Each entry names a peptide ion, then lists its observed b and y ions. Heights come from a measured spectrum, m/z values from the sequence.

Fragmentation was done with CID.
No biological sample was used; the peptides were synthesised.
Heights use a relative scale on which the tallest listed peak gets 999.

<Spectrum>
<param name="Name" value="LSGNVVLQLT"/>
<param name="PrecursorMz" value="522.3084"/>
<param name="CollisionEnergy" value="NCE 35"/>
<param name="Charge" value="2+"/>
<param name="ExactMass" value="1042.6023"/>
<masses>233.1496 258.1448 372.1878 471.2562 474.2922 573.3607 672.4291 811.4672 924.5513</masses>
<heights>110 10 170 280 20 999 350 190 180</heights>
<assignment>"y2" "b3" "b4" "b5" "y4" "y5" "y6" "b8" "b9"</assignment>
</Spectrum>

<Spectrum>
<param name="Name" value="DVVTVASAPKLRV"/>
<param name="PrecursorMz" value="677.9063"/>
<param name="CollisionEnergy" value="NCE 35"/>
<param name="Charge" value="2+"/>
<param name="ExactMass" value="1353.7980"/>
<masses>215.1026 274.1874 314.1711 385.7478 387.2714 415.2187 421.2664 470.8005 514.2871 515.3664 521.3244 570.8586 585.3243 612.4191 619.3668 620.3928 683.4563 743.3934 770.4883 841.5254 940.5938 1041.6415 1081.6252 1140.7100</masses>
<heights>70 30 60 20 50 90 60 120 50 20 420 440 60 619 230 130 170 20 639 999 250 260 30 40</heights>
<assignment>"b2" "y2" "b3" "y7^2" "y3" "b4" "y8^2" "y9^2" "b5" "y4" "y10^2" "y11^2" "b6" "y5" "b12^2" "y12^2" "y6" "b8" "y7" "y8" "y9" "y10" "b11" "y11"</assignment>
</Spectrum>

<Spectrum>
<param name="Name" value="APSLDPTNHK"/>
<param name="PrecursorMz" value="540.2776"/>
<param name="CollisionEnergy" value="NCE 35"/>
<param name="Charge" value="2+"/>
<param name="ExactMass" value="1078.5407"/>
<masses>169.0972 256.1292 284.1717 298.6612 356.1747 369.2133 398.2146 412.7167 456.2327 467.2249 484.2402 499.2623 504.7591 596.3151 682.3406 711.3420 796.3835 824.4261 911.4581 933.4424</masses>
<heights>39 65 26 78 26 91 26 26 311 52 739 52 700 999 13 402 39 143 311 117</heights>
<assignment>"b2" "b3" "y2" "y5^2" "y6^2" "b4" "y3" "y7^2" "y8^2" "b9^2" "b5" "y4" "y9^2" "y5" "b7" "y6" "b8" "y7" "y8" "b9"</assignment>
</Spectrum>

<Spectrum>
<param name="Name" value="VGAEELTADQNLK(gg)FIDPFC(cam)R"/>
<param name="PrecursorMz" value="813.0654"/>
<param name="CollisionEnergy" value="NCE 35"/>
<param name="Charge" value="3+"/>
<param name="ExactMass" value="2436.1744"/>
<masses>335.1496 357.1768 477.7287 482.2180 486.2195 579.2708 598.7977 599.3035 655.3397 694.2977 700.3512 712.3612 742.3730 771.3883 776.3904 833.9039 869.4225 872.4492 886.4153 919.9464 929.9627 954.4502 976.4883 978.4891 1014.4738 1105.5310 1128.5167 1132.0386 1141.0496 1169.5603 1196.5881 1241.6008 1483.7388</masses>
<heights>10 40 10 20 50 999 100 250 60 470 60 60 100 90 60 200 210 60 90 420 250 430 180 20 40 100 50 10 20 20 50 120 20</heights>
<assignment>"y2" "b4" "y7^2" "y3" "b5" "y4" "y8^2" "b6" "y9^2" "y5" "b7" "y10^2" "b13^2" "b8" "y11^2" "y12^2" "y13^2" "b15^2" "b9" "y14^2" "b16^2" "y7" "y15^2" "b17^2" "b10" "y17^2" "b11" "b19^2" "y18^2" "y19^2" "y8" "b12" "b13"</assignment>
</Spectrum>

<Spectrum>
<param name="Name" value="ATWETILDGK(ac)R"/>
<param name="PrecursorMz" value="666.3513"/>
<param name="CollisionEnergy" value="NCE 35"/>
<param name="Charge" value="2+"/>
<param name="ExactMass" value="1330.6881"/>
<masses>315.6821 345.2245 359.1714 402.2459 488.2140 517.2729 580.3090 589.2617 630.3569 630.8328 702.3457 743.4410 815.4298 844.4887 930.4567 973.5313 987.4782 1157.5837 1159.6106</masses>
<heights>60 50 20 410 130 819 470 120 999 150 310 290 300 420 220 160 30 130 40</heights>
<assignment>"y5^2" "y2" "b3" "y3" "b4" "y4" "y9^2" "b5" "y5" "y10^2" "b6" "y6" "b7" "y7" "b8" "y8" "b9" "b10" "y9"</assignment>
</Spectrum>

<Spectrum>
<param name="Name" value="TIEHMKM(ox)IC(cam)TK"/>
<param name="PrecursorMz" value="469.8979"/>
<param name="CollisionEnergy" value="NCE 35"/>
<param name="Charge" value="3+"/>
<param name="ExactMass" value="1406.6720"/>
<masses>215.1390 334.6589 398.7064 408.1911 464.2267 481.2405 500.7513 521.2752 532.7561 580.7667 597.2774 612.2810 631.2905 653.8195 668.3106 740.3760</masses>
<heights>80 20 30 20 100 10 20 30 70 10 999 10 20 100 40 20</heights>
<assignment>"b2" "y5^2" "y6^2" "y3" "y7^2" "b4" "b8^2" "y4" "y8^2" "b9^2" "y9^2" "b5" "b10^2" "y10^2" "y5" "b6"</assignment>
</Spectrum>

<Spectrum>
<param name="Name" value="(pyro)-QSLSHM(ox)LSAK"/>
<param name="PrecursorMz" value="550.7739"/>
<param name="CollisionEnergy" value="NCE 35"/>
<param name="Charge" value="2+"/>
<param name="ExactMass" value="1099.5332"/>
<masses>199.0713 218.1499 268.6268 283.1544 305.1819 312.1554 342.1445 351.6838 395.1998 398.6866 399.1874 418.2660 442.2025 451.7419 477.7211 495.2579 536.2463 565.3014 683.2817 702.3604 789.3923 796.3658 883.3978 902.4764 954.4349</masses>
<heights>40 190 80 110 470 440 130 350 589 160 190 400 220 340 230 110 999 500 529 619 370 509 240 50 539</heights>
<assignment>"b2" "y2" "b5^2" "y5^2" "y3" "b3" "b6^2" "y6^2" "y7^2" "b7^2" "b4" "y4" "b8^2" "y8^2" "b9^2" "y9^2" "b5" "y5" "b6" "y6" "y7" "b7" "b8" "y8" "b9"</assignment>
</Spectrum>